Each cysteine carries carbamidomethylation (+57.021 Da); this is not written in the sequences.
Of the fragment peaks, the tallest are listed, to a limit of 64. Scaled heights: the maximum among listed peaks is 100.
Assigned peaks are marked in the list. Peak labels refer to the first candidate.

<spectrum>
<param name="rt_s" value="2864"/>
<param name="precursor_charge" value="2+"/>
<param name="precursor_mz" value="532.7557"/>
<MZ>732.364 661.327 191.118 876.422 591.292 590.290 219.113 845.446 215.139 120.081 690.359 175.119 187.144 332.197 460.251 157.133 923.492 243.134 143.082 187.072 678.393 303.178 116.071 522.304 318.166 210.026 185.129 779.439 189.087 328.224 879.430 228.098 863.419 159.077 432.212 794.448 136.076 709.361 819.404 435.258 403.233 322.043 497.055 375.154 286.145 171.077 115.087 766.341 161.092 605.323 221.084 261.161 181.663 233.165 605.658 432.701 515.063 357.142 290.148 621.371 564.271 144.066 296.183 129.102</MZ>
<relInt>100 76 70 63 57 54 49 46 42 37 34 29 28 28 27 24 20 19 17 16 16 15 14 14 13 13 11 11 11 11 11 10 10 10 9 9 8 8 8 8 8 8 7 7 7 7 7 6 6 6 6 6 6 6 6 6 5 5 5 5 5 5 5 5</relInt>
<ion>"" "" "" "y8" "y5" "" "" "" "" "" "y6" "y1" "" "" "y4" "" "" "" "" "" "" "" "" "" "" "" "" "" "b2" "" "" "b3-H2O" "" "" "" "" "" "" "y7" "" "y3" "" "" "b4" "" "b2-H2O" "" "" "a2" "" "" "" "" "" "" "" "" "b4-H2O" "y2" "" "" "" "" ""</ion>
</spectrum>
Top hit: STGEVMGIDR
Confidence in the match: 0.99
Modifications: none; Formula: C42H73N13O17S; Mass error: +0.0 ppm; Backbone bonds with an ion: 8 of 9; Species: Mycobacterium tuberculosis; Order taken from the database: S1-T2
Probably co-isolated: AFLAAGTEQR (2+, m/z 532.28): b2 219.113, y2 303.178, b3 332.197, y5 590.290, y6 661.327, y7 732.364, y8 845.446

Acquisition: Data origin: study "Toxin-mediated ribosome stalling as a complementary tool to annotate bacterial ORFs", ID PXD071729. The biological source of the sample is Mycobacterium tuberculosis H37Rv. The protease here was trypsin. Spectra were acquired on Orbitrap Eclipse.